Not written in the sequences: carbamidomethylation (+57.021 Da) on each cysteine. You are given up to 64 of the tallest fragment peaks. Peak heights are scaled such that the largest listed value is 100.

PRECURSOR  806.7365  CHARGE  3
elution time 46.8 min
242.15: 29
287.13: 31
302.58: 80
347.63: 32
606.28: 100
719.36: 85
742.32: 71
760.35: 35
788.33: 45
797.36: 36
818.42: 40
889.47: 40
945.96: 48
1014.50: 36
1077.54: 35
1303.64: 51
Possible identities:
1. AKEEESGVLATPESTAVLGEASSR [90%]
Modified residues: none; Molecular formula: C100H168N28O41; Precursor error: -1.9 ppm; Matched intensity: 49%; Source protein: Histone acetyltransferase type B catalytic subunit (ASPBRDRAFT_406124, A0A1L9UXG9); Location: 454-477; Taxon: Aspergillus brasiliensis; Precursor neutral mass: 2417.188 Da; Residues whose order the peaks leave open: A1-A10, P12-E13, S14-T15, G19-R24
Marked peaks:
606.28 y6
719.36 y7
818.42 y8
889.47 y9
1077.54 y11
1303.64 y13
1014.50 b10

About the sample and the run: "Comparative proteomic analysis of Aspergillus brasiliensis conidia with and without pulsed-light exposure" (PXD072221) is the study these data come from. Derived from Aspergillus brasiliensis CBS 101740. Proteins briefly migrated in SDS-PAGE, excised as a single band, cysteines alkylated, trypsin digested; label-free LC-MS/MS on a Q Exactive HF. Digestion of the proteins employed trypsin. The peptides were measured on Q Exactive HF.